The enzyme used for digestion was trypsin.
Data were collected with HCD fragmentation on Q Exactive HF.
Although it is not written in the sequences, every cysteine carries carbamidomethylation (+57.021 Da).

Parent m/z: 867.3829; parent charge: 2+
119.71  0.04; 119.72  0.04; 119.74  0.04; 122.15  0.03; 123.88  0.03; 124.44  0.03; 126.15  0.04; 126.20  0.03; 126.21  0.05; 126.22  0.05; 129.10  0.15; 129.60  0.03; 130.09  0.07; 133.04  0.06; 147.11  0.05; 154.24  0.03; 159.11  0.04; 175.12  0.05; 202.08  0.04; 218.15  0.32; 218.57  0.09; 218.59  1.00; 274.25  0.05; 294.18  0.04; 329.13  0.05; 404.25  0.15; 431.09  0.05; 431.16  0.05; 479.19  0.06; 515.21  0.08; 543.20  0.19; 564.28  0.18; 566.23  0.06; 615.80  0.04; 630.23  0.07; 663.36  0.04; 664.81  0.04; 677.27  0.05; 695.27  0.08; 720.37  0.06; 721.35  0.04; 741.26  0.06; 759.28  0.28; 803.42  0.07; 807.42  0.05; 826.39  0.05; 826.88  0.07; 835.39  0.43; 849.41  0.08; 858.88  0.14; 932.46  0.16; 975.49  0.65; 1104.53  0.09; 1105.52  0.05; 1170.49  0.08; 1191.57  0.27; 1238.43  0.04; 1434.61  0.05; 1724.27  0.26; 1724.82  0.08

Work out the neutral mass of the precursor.
1732.751 Da [(m/z − 1.00728) × 2].

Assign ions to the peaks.
147.11: y1 +K; 218.15: y2 +A; 404.25: y4 +SV; 564.28: y5 +C; 663.36: y6 +V; 720.37: y7 +G; 807.42: y8 +S; 975.49: y10 +PA; 1104.53: y11 +E; 1191.57: y12 +S; 664.81: y13^2+ +H; 202.08: b2 +SN; 543.20: b5 +M(ox)GH; 630.23: b6 +S; 759.28: b7 +E; 1170.49: b12; 129.10: y1-18; 130.09: y1-17; 695.27: b7-64; 741.26: b7-18; 515.21: a5; 835.39: precursor-64^2+; 858.88: precursor-17^2+; 133.04: immonium C(cam)

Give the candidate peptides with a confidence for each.
SNM(ox)GHSEPASGVCSVAK, 99%

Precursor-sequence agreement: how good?
Expected m/z 867.3827; deviation +0.2 ppm.